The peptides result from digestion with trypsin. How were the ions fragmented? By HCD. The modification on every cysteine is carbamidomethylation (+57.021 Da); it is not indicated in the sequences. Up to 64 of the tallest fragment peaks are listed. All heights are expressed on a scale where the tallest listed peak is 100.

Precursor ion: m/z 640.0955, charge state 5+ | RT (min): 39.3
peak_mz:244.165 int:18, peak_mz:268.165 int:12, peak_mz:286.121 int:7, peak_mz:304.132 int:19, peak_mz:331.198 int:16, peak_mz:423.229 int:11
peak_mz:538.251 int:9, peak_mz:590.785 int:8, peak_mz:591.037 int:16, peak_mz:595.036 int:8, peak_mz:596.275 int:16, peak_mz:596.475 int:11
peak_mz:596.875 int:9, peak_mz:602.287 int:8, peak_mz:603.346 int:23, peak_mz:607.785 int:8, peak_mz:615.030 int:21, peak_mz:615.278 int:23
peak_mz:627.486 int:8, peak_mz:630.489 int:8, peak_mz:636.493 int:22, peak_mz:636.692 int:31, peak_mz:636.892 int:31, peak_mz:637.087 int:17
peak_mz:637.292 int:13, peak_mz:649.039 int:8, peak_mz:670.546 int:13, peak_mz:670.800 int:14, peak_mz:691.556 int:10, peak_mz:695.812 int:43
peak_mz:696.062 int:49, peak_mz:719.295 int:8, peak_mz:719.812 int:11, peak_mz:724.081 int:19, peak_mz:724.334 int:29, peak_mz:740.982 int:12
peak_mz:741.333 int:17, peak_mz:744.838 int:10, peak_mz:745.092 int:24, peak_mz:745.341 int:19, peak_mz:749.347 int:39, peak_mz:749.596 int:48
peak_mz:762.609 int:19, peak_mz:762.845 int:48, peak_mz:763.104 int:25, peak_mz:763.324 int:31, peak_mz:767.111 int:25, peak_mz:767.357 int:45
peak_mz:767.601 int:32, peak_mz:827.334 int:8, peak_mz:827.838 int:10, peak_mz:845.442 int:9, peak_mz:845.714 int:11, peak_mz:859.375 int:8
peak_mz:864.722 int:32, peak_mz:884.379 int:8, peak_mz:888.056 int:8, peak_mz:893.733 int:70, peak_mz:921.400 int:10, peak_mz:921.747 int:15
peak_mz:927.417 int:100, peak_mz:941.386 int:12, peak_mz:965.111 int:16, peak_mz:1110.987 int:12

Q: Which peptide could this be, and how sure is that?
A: MATLTSGGEKPNKDLESCSDDDNQGSKSPK (prob. 99%)

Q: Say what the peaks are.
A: y2 at 244.165, b3-18 at 286.121, b3 at 304.132, y3 at 331.198, y8^2 at 423.229, y10^2 at 538.251, y6 at 603.346, prec-18^5 at 636.493, prec-17^5 at 636.692, prec-17^5 isotope at 636.892, prec-17^5 2nd isotope at 637.087, prec-17^5 3rd isotope at 637.292, y13^2 at 719.295, y15^2 at 827.334, y15^2 isotope at 827.838, y8 at 845.442, y23^3 at 845.714, y24^3 at 864.722, b25^3 at 884.379, y25^3 at 893.733, y26^3 at 927.417, y17^2 at 941.386, y27^3 at 965.111, y20^2 at 1110.987